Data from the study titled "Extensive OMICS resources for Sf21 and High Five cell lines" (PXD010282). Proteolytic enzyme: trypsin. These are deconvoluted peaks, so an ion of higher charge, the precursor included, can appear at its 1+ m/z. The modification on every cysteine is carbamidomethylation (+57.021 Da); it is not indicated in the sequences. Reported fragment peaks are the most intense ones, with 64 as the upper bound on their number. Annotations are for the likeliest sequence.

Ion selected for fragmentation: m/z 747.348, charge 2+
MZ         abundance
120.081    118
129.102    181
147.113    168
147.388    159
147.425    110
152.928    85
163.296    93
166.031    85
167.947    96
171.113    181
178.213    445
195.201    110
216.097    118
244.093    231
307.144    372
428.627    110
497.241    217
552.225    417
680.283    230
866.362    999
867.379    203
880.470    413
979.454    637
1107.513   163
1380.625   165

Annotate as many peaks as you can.
147.113 = y(1) +K; 307.144 = y(2) +C; 552.225 = y(4) +NM; 680.283 = y(5) +Q; 866.362 = y(6) +W; 979.454 = y(7) +L; 1107.513 = y(9) +GA; 1380.625 = y(12) +GTD; 171.113 = b(2) +LG; 129.102 = y(1)-H2O; 497.241 = b(6)-H2O; 244.093 = internal DGA

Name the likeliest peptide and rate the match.
1. LGTDGALWQNMCK (confidence 99%)